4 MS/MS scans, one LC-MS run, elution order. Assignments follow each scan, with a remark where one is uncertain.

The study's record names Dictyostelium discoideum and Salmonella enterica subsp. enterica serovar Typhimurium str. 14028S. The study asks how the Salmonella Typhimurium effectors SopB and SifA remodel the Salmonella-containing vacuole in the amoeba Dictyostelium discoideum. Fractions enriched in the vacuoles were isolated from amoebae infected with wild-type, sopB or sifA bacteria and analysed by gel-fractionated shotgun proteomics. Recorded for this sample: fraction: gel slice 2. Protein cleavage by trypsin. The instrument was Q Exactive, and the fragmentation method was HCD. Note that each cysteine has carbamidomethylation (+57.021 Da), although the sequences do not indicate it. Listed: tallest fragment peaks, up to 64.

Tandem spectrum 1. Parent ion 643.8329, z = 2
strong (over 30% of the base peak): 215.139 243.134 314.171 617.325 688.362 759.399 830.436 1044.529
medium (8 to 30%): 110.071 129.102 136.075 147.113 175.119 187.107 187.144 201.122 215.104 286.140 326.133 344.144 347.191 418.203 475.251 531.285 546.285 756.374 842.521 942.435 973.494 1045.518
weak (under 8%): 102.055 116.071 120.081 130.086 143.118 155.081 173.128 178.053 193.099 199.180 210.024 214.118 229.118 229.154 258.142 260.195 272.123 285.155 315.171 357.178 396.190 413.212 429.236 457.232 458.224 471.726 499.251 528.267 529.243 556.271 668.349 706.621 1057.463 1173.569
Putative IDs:
1. LEAE[+14.0157]AAAAAQAEK (confidence 90%)
Share of listed intensity explained: 74%
Peaks accounted for: imm(E) = 102.055; y1-H2O = 129.102; y1-NH3 = 130.086; y1 = 147.113; internal AE[+14.0157]-CO = 187.107; internal AAA = 214.118; internal AE[+14.0157] = 215.104; a2 = 215.139; b2 = 243.134; y2-H2O = 258.142; internal AAAA = 285.155; internal AE[+14.0157]A = 286.140; b3 = 314.171; internal EAE[+14.0157]-H2O = 326.133; internal EAE[+14.0157] = 344.144; y3 = 347.191; internal AE[+14.0157]AA = 357.178; a4 = 429.236; b4 = 457.232; y4-NH3 = 458.224; y4 = 475.251; b5 = 528.267; y5 = 546.285; y6 = 617.325; y7 = 688.362; y8 = 759.399; y9 = 830.436; y10 = 973.494; y11 = 1044.529; y12 = 1173.569

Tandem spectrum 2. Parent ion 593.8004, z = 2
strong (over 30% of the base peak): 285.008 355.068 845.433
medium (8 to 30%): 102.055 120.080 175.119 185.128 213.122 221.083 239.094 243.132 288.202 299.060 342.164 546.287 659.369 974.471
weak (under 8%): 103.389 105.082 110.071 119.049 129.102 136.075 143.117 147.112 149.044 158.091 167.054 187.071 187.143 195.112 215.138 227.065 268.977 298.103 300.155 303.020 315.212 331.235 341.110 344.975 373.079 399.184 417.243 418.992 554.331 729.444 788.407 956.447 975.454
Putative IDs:
1. [+27.9949]-ALEGELEELR (confidence 85%)
2. none of these (confidence 15%)
Share of listed intensity explained: 40%
Peaks accounted for: imm(E) = 102.055; y1-NH3 = 158.091; y1 = 175.119; a2 = 185.128; b2-H2O = 195.112; b2 = 213.122; y2 = 288.202; internal LEG = 300.155; b3 = 342.164; b4 = 399.184; y3 = 417.243; y4 = 546.287; y5 = 659.369; y6 = 788.407; y7 = 845.433; y8 = 974.471

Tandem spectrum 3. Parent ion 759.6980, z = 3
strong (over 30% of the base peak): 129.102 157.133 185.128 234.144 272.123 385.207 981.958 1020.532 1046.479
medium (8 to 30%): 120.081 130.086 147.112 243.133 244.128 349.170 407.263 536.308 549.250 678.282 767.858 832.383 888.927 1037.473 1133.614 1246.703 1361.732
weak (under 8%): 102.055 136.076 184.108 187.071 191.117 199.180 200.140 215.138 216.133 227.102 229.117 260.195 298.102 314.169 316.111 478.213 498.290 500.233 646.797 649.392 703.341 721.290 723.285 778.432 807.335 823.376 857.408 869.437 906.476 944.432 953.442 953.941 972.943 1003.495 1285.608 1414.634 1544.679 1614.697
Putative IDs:
1. ALEGELEELRETVEEAEDSK selected as M+1 (confidence 99%)
Share of listed intensity explained: 60%
Peaks accounted for: imm(E) = 102.055; y1-H2O = 129.102; y1-NH3 = 130.086; y1 = 147.112; a2 = 157.133; b2 = 185.128; internal EG = 187.071; internal LE-CO = 215.138; y2-H2O = 216.133; internal VE = 229.117; y2 = 234.144; internal LE = 243.133; internal EGE-H2O = 298.102; b3 = 314.169; internal EGE = 316.111; y3 = 349.170; y4 = 478.213; b5 = 500.233; y5 = 549.250; y11^2 = 646.797; y12^2 = 703.341; y13^2 = 767.858; y7 = 807.335; y14-H2O^2 = 823.376; y14^2 = 832.383; y15^2 = 888.927; y16^2 = 953.442; y16^2 M+1 = 953.941; y17-H2O^2 = 972.943; y17^2 = 981.958; y18-H2O^2 = 1037.473; y18^2 = 1046.479

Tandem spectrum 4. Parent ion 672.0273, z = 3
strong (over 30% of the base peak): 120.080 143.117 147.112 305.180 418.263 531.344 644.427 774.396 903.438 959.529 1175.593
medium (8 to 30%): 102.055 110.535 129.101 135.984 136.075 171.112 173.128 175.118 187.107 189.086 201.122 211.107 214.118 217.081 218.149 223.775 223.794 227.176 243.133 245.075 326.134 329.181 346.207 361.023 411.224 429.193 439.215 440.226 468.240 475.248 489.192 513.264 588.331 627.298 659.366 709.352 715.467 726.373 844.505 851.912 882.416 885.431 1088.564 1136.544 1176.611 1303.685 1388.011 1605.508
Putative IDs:
1. GIQ[+0.9840]NVNVLSEDEALLLSAK (confidence 55%)
2. GIQN[+0.9840]VNVLSEDEALLLSAK (confidence 40%)
The fragments leave the site open.
Peaks accounted for (first sequence): imm(E) = 102.055; y1-H2O = 129.101; a2 = 143.117; y1 = 147.112; b2 = 171.112; internal SE-CO = 189.086; y2-NH3 = 201.122; internal NV = 214.118; internal SE = 217.081; y2 = 218.149; internal LL = 227.176; internal IQ[+0.9840] = 243.133; internal ED = 245.075; y3 = 305.180; y4 = 418.263; internal DEAL = 429.193; b5 = 513.264; y5 = 531.344; b6 = 627.298; y6 = 644.427; b7-NH3 = 709.352; y7 = 715.467; b7 = 726.373; y8 = 844.505; y9 = 959.529; y10 = 1088.564; y11 = 1175.593